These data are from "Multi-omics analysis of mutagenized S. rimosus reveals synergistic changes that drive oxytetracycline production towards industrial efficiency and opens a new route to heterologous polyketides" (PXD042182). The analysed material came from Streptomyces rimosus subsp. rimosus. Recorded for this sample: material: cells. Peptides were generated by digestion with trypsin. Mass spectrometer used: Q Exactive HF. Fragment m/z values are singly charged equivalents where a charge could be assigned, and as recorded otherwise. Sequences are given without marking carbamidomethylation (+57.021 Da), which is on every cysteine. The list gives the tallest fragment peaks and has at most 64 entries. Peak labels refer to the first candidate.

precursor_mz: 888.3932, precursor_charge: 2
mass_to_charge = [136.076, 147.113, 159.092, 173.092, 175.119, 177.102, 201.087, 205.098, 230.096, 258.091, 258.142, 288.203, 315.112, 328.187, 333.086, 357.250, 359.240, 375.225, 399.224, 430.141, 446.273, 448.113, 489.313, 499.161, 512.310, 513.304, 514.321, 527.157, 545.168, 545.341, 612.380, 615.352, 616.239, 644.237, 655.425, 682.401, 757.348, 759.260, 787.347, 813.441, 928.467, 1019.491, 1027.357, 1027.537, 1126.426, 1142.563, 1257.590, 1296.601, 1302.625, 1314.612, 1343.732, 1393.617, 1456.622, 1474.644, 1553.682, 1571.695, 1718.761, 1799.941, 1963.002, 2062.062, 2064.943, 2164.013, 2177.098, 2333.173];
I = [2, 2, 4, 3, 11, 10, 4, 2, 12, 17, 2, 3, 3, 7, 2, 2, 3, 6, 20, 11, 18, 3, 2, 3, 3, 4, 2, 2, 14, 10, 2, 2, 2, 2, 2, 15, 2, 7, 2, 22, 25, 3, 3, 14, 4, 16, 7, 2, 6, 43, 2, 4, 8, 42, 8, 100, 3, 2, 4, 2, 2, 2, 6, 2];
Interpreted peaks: 175.12 y1 +R | 288.20 y2 +L | 359.24 y3 +A | 446.27 y4 +S | 545.34 y5 +V | 682.40 y6 +H | 813.44 y7 +M | 928.47 y8 +D | 1027.54 y9 +V | 1142.56 y10 +D | 1257.59 y11 +D | 1314.61 y12 +G | 1474.64 y13 +C | 1571.70 y14 +P | 1718.76 y15 +F | 205.10 b2 +GF | 1296.60 y12-H2O | 1456.62 y13-H2O | 1553.68 y14-H2O | 177.10 a2 | 230.10 PC-CO internal | 258.09 PC internal | 315.11 PCG internal | 333.09 CGD internal | 430.14 PCGD internal | 448.11 CGDD internal | 545.17 PCGDD internal | 644.24 PCGDDV internal
Top hit: GFPCGDDVDMHVSALR
Probability correct: 0.99
Precursor mass error: -2.7 ppm | Cleavages seen: 15 of 15 | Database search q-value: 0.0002 | Source protein: F420-dependent glucose-6-phosphate dehydrogenase (fgd4, A0ABY3YWL5)